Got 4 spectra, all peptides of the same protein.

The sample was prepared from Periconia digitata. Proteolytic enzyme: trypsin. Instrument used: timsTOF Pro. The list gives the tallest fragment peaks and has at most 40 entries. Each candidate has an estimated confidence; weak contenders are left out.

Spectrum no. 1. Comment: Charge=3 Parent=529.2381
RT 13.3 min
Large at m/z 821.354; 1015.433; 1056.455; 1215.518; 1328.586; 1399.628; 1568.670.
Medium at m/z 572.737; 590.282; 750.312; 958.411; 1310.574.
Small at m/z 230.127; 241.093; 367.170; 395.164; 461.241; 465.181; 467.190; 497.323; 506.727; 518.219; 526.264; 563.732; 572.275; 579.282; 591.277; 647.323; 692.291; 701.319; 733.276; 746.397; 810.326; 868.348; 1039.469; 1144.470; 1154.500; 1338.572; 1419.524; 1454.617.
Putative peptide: WALAEGHAC(+57.02)EQSAR
Assignment confidence: 0.99
Could also be: none in contention
Assignments: 230.127: a2, 395.164: internal AEGH, 461.241: y4, 563.732: y10-H2O++, 572.275: y5-H2O, 572.737: y10++, 590.282: y5, 733.276: y6-NH3, 750.312: y6, 821.354: y7, 958.411: y8, 1015.433: y9, 1144.470: y10, 1215.518: y11, 1310.574: y12-H2O, 1328.586: y12, 1399.628: y13

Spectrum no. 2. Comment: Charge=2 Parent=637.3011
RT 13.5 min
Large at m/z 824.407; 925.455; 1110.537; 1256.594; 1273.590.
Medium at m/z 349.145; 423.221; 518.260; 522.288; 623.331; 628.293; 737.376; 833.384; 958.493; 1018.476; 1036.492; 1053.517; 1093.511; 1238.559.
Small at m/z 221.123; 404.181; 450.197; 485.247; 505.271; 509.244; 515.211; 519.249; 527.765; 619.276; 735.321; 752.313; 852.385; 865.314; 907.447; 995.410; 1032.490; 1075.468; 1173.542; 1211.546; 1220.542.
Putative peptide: YGQTSNTVFEK
Assignment confidence: 0.99
Could also be: none in contention
Assignments: 349.145: b3, 423.221: y3, 450.197: b4, 518.260: y9-H2O++, 522.288: y4, 623.331: y5, 628.293: precursor-H2O++, 737.376: y6, 752.313: b7, 824.407: y7, 833.384: b8-H2O, 907.447: y8-H2O, 925.455: y8, 1036.492: y9-NH3, 1053.517: y9, 1093.511: y10-NH3, 1110.537: y10, 1273.590: precursor

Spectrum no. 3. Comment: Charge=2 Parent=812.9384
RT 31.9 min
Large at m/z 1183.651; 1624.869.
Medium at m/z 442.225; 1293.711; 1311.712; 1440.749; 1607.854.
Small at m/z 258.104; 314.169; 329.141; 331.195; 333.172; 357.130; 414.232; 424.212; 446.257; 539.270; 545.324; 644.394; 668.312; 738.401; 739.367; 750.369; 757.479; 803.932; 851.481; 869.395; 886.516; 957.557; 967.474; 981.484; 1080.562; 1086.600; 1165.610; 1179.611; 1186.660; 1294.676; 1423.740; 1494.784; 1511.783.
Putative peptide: LAEQPEAELVVLGEK
Assignment confidence: 0.99
Could also be: none in contention
Assignments: 314.169: b3, 329.141: internal AEQ, 333.172: y3, 414.232: a4, 424.212: b4-H2O, 442.225: b4, 446.257: y4, 539.270: b5, 545.324: y5, 644.394: y6, 668.312: b6, 739.367: b7, 757.479: y7, 803.932: precursor-H2O++, 886.516: y8, 957.557: y9, 981.484: b9, 1080.562: b10, 1086.600: y10, 1179.611: b11, 1183.651: y11, 1293.711: y12-H2O, 1294.676: y12-NH3, 1311.712: y12, 1423.740: y13-NH3, 1440.749: y13, 1511.783: y14, 1624.869: precursor

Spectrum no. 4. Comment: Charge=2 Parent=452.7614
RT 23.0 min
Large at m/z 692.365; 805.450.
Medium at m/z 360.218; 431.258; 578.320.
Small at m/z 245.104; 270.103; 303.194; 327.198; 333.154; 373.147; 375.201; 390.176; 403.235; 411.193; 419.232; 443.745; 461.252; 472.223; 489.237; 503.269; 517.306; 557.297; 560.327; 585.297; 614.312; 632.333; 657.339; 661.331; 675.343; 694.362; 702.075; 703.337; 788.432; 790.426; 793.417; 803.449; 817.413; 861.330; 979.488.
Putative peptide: VLNFAGVGK
Assignment confidence: 0.99
Could also be: none in contention
Assignments: 303.194: y3, 327.198: b3, 333.154: internal NFA, 360.218: y4, 375.201: internal LNF, 390.176: internal NFAG, 403.235: y8++, 431.258: y5, 578.320: y6, 585.297: b6-NH3, 675.343: y7-NH3, 692.365: y7, 788.432: y8-NH3, 805.450: y8

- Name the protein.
  ATP synthase subunit gamma (PDIGIT_LOCUS2127, A0A9W4U644).

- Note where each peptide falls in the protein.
  YGQTSNTVFEK (76-86), LAEQPEAELVVLGEK (126-140), VLNFAGVGK (154-162), WALAEGHACEQSAR (243-256).

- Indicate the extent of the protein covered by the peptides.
  The coverage comes to 49 of 303 residues, or 16%.